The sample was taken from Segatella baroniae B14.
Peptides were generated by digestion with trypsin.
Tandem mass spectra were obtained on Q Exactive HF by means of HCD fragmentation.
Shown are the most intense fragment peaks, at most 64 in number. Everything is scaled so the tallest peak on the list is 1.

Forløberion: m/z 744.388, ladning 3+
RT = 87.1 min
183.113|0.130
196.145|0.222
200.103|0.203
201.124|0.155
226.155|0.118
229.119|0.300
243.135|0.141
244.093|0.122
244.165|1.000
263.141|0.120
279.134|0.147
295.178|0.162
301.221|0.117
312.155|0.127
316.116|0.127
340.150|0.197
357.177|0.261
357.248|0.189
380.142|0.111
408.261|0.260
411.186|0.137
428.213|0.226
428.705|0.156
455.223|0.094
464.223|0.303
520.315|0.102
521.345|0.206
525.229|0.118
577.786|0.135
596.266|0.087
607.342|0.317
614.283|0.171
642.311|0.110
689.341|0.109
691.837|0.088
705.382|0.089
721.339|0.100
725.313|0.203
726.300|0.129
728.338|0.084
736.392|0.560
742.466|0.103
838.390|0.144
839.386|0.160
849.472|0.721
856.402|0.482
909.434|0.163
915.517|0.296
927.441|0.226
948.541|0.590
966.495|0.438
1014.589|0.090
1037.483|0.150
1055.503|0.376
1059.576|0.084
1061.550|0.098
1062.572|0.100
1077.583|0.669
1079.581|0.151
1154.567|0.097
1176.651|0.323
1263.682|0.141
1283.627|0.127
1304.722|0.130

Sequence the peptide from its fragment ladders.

With a charge of 3+, the precursor at m/z 744.388 amounts to 2230.142 Da as a neutral molecule.

y series (read from the C-terminus; start 19.018, water plus a proton):
y2 244.165: +225.147 = a gap, perhaps K + P
y3 357.248: +113.083 = L/I
y4 520.315: +163.067 = Y
y5 607.342: +87.027 = S
y6 736.392: +129.050 = E
y7 849.472: +113.080 = L/I
y8 948.541: +99.069 = V
y9 1077.583: +129.042 = E
y10 1176.651: +99.068 = V
y11 1304.722: +128.071 = Q
Difference between MH+ and the last y ion: 926.43 = residues not identified by this step

b series | from N-terminus | start H+ (1.007):
b2 244.093: +243.086 = a gap, perhaps D + Q, or E + N, or G + W
b3 357.177: +113.084 = L/I
b4 428.213: +71.036 = A
b? 614.283: +186.070 = a gap, perhaps W, or A + D, or E + G
b? 856.402: +242.119 = a gap, perhaps E + L/I, or K + N, or N + Q
b? 927.441: +71.039 = A
b? 1055.503: +128.062 = Q
b? 1154.567: +99.064 = V
b? 1283.627: +129.060 = E

Putting the steps together: [gap 243.086]LA[gap 186.070][gap 242.119]AQVEVLESYL[gap 225.147]. This is not a full sequence. Leu and Ile weigh the same, so both are written L.

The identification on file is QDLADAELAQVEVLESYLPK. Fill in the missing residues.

QD weighs 243.086, for the gap of 243.086.
DA weighs 186.064, for the gap of 186.070.
EL weighs 242.127, for the gap of 242.119.
PK weighs 225.148, for the gap of 225.147.
Total: 2230.137 Da calculated, 2230.142 Da from the precursor.

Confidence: almost certain, 99%
Annotation: 200.103 = int. AQ | 201.124 = int. DL-CO | 226.155 = y2-H2O+ | 229.119 = int. DL | 243.135 = int. EL | 244.093 = b2+ | 244.165 = y2+ | 316.116 = int. DAE | 340.150 = b3-NH3+ | 357.177 = b3+ | 357.248 = y3+ | 380.142 = int. ESY | 411.186 = b4-NH3+ | 428.213 = b4+ | 520.315 = y4+ | 525.229 = b5-H2O+ | 596.266 = b6-H2O+ | 607.342 = y5+ | 614.283 = b6+ | 725.313 = b7-H2O+ | 726.300 = b7-NH3+ | 736.392 = y6+ | 838.390 = b8-H2O+ | 839.386 = b8-NH3+ | 849.472 = y7+ | 856.402 = b8+ | 909.434 = b9-H2O+ | 927.441 = b9+ | 948.541 = y8+ | 1037.483 = b10-H2O+ | 1055.503 = b10+ | 1059.576 = y9-H2O+ | 1077.583 = y9+ | 1154.567 = b11+ | 1176.651 = y10+ | 1283.627 = b12+ | 1304.722 = y11+